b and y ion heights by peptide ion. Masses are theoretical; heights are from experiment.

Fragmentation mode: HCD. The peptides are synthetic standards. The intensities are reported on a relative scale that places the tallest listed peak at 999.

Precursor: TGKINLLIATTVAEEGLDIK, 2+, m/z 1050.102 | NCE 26
[147.11, 77] [y1]
[260.20, 331] [y2]
[287.17, 146] [b3]
[400.26, 462] [b4]
[514.30, 113] [b5]
[545.33, 263] [y5]
[627.38, 642] [b6]
[674.37, 106] [y6]
[740.47, 924] [b7]
[803.41, 108] [y7]
[853.55, 950] [b8]
[874.45, 544] [y8]
[920.51, 268] [b18(2+)]
[924.59, 361] [b9]
[973.52, 132] [y9]
[1025.64, 125] [b10]
[1074.57, 355] [y10]
[1175.62, 473] [y11]
[1246.65, 999] [y12]
[1359.74, 683] [y13]
[1472.82, 401] [y14]

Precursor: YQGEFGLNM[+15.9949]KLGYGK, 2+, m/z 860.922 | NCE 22
[204.13, 290] [y2]
[292.13, 590] [b2]
[349.15, 55] [b3]
[367.20, 184] [y3]
[424.22, 521] [y4]
[478.19, 380] [b4]
[537.30, 175] [y5]
[622.33, 144] [y11(2+)]
[625.26, 171] [b5]
[665.40, 65] [y6]
[682.28, 44] [b6]
[686.85, 86] [y12(2+)]
[715.36, 999] [y13(2+)]
[759.36, 48] [b13(2+)]
[779.39, 292] [y14(2+)]
[787.87, 51] [b14(2+)]
[795.37, 162] [b7]
[812.43, 59] [y7]
[926.48, 382] [y8]
[1039.56, 68] [y9]
[1056.45, 65] [b9]
[1096.58, 617] [y10]
[1184.54, 87] [b10]
[1243.65, 560] [y11]
[1297.62, 280] [b11]
[1354.65, 52] [b12]
[1372.69, 52] [y12]
[1429.71, 733] [y13]
[1517.71, 405] [b13]

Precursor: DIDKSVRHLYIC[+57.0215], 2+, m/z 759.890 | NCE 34
[179.05, 999] [y1]
[229.12, 156] [b2]
[292.13, 148] [y2]
[344.15, 35] [b3]
[476.25, 64] [b8(2+)]
[532.80, 273] [b9(2+)]
[559.27, 19] [b5]
[588.32, 60] [y9(2+)]
[614.33, 568] [b10(2+)]
[645.83, 33] [y10(2+)]
[670.87, 121] [b11(2+)]
[702.38, 32] [y11(2+)]
[814.44, 46] [b7]
[861.44, 63] [y6]
[951.50, 44] [b8]
[960.51, 45] [y7]
[1047.54, 130] [y8]
[1064.58, 50] [b9]
[1175.64, 29] [y9]
[1227.65, 49] [b10]
[1290.66, 47] [y10]

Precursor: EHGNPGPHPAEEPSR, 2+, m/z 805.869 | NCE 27
[267.11, 309] [b2]
[359.20, 256] [y3]
[438.17, 625] [b4]
[587.29, 523] [y11(2+)]
[672.82, 481] [y13(2+)]
[741.35, 313] [y14(2+)]
[785.38, 613] [y7]
[826.36, 314] [b8]
[1019.49, 296] [y9]
[1173.56, 999] [y11]
[1252.53, 291] [b12]
[1344.63, 212] [y13]

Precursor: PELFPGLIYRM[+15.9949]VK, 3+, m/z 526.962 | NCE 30
[147.11, 179] [y1]
[227.10, 491] [b2]
[340.19, 193] [b3]
[487.26, 109] [b4]
[546.82, 999] [y9(2+)]
[584.31, 84] [b5]
[593.83, 113] [b10(2+)]
[620.35, 535] [y10(2+)]
[641.33, 115] [b6]
[676.89, 765] [y11(2+)]
[712.38, 136] [y5]
[716.89, 69] [b12(2+)]
[741.41, 547] [y12(2+)]
[754.41, 121] [b7]
[1092.62, 89] [y9]

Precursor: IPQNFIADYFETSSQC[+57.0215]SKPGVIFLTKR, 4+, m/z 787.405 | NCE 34
[175.12, 715] [y1]
[211.14, 274] [b2]
[339.20, 96] [b3]
[404.26, 117] [y3]
[515.82, 95] [y9(2+)]
[517.35, 112] [y4]
[600.31, 188] [b5]
[664.41, 165] [y5]
[703.40, 414] [y12(2+)]
[767.43, 210] [y13(2+)]
[777.50, 112] [y6]
[810.95, 426] [y14(2+)]
[854.46, 430] [y15(2+)]
[899.46, 182] [b8]
[904.99, 596] [y16(2+)]
[969.51, 555] [y17(2+)]
[1030.64, 999] [y9]
[1043.04, 280] [y18(2+)]
[1124.58, 180] [y19(2+)]
[1182.09, 248] [y20(2+)]
[1217.61, 322] [y21(2+)]

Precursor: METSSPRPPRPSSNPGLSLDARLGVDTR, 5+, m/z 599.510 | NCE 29
[175.12, 38] [y1]
[261.09, 259] [b2]
[276.17, 999] [y2]
[362.14, 18] [b3]
[444.26, 744] [y8(2+)]
[490.61, 25] [y14(3+)]
[501.77, 52] [y9(2+)]
[508.91, 20] [b14(3+)]
[547.28, 15] [y5]
[558.31, 44] [y10(2+)]
[560.27, 29] [b16(3+)]
[570.28, 15] [b10(2+)]
[601.83, 154] [y11(2+)]
[658.37, 69] [y12(2+)]
[660.37, 17] [y6]
[686.88, 36] [y13(2+)]
[735.41, 26] [y14(2+)]
[735.73, 19] [y21(3+)]
[762.86, 119] [b14(2+)]
[820.11, 337] [y23(3+)]
[839.90, 104] [b16(2+)]
[896.44, 45] [b17(2+)]
[939.96, 23] [b18(2+)]
[940.48, 19] [b27(3+)]
[983.46, 15] [b9]

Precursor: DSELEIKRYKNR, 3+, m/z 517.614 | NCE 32
[175.12, 60] [y1]
[203.07, 97] [b2]
[289.16, 8] [y2]
[332.11, 62] [b3]
[368.71, 33] [y5(2+)]
[417.26, 11] [y3]
[432.76, 80] [y6(2+)]
[445.19, 11] [b4]
[486.26, 12] [b8(2+)]
[489.30, 243] [y7(2+)]
[553.83, 592] [y8(2+)]
[574.24, 5] [b5]
[580.32, 39] [y4]
[610.37, 999] [y9(2+)]
[674.89, 716] [y10(2+)]
[718.40, 127] [y11(2+)]

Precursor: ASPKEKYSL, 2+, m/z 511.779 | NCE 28
[132.10, 21] [y1]
[159.08, 82] [b2]
[219.13, 79] [y2]
[256.13, 1] [b3]
[382.20, 14] [y3]
[384.22, 16] [y6(2+)]
[384.22, 16] [b4]
[402.72, 6] [b7(2+)]
[432.74, 999] [y7(2+)]
[446.23, 43] [b8(2+)]
[476.26, 138] [y8(2+)]
[510.29, 16] [y4]
[513.27, 9] [b5]
[639.33, 56] [y5]
[641.36, 13] [b6]
[767.43, 34] [y6]
[804.43, 22] [b7]
[864.48, 108] [y7]
[891.46, 6] [b8]
[951.51, 3] [y8]

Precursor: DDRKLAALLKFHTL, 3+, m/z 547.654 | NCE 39
[132.10, 999] [y1]
[231.06, 62] [b2]
[233.15, 476] [y2]
[314.67, 232] [b5(2+)]
[323.19, 76] [y5(2+)]
[350.19, 332] [b6(2+)]
[370.21, 515] [y3]
[379.73, 62] [y6(2+)]
[385.71, 222] [b7(2+)]
[387.16, 262] [b3]
[442.25, 252] [b8(2+)]
[515.26, 396] [b4]
[517.28, 256] [y4]
[628.34, 317] [b5]
[645.37, 539] [y5]
[699.38, 375] [b6]
[704.91, 153] [b12(2+)]
[758.46, 260] [y6]
[770.42, 595] [b7]
[871.54, 59] [y7]
[883.50, 308] [b8]
[996.58, 120] [b9]
[1013.61, 91] [y9]

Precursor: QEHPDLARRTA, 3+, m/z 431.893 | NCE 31
[344.22, 477] [y6(2+)]
[401.73, 54] [y7(2+)]
[450.26, 999] [y8(2+)]
[518.79, 351] [y9(2+)]
[583.31, 71] [y10(2+)]
[687.43, 28] [y6]

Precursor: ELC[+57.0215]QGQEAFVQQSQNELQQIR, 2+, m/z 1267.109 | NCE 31
[175.12, 213] [y1]
[416.26, 212] [y3]
[544.32, 414] [y4]
[657.40, 192] [y5]
[716.30, 116] [b6]
[900.49, 362] [y7]
[916.38, 111] [b8]
[1028.55, 159] [y8]
[1115.58, 761] [y9]
[1243.64, 576] [y10]
[1371.70, 999] [y11]
[1470.77, 682] [y12]
[1617.83, 513] [y13]
[1688.87, 417] [y14]